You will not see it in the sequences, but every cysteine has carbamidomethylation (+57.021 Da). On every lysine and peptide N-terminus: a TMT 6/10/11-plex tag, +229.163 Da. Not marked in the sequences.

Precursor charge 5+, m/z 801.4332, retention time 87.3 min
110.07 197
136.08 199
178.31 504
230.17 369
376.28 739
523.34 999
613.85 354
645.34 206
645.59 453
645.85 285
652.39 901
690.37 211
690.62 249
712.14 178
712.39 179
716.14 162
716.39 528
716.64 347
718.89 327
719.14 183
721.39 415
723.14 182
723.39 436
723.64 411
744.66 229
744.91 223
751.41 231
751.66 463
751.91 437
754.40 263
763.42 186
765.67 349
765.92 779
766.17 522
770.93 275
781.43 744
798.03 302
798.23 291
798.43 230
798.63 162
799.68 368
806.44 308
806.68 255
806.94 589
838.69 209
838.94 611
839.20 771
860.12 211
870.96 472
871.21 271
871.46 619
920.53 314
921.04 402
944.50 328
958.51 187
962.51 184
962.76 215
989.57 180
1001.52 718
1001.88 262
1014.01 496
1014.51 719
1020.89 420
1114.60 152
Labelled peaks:
  376.28 y(1) +K
  523.34 y(2) +F
  652.39 y(3) +E
  781.43 y(4) +E
  944.50 y(5) +Y
  1001.52 y(6) +G
  1114.60 y(7) +L
  920.53 y(12)^2+
  754.40 b(4)
  613.85 b(6)^2+ +KD
  721.39 b(8)^2+ +SQ
  770.93 b(9)^2+ +V
  806.44 b(10)^2+ +A
  870.96 b(11)^2+ +E
  1014.01 b(14)^2+ +GND
  860.12 b(17)^3+ +HGK
  763.42 y(4)-H2O
  712.39 b(8)-H2O^2+
  798.03 precursor-NH3^5+
  110.07 H immonium
  136.08 Y immonium
  230.17 cleaved tag
  798.23 precursor-NH3^5+ iso1
  798.43 precursor-NH3^5+ iso2
  798.63 precursor-NH3^5+ iso3
  806.94 b(10)^2+ iso1
  871.46 b(11)^2+ iso1
  921.04 y(12)^2+ iso1
  1014.51 b(14)^2+ iso1
Hits:
- FVYDKDSQVAEGNDHGKPTLLGYEEFK (prob. 99%)
Calculated mass: 4002.1186 Da
Precursor error: +2.7 ppm
Intensity explained: 51%
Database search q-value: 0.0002

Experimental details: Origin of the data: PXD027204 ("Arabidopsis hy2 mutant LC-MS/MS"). The sample under study is from Arabidopsis thaliana. Experimental condition: strain: Col-4; material: seedlings; genotype: wild type; medium: half-strength Murashige and Skoog, 1% sucrose, agar; fraction: 5. Protease for the digest: trypsin. MS2 spectra: HCD, acquired on Orbitrap Fusion Lumos.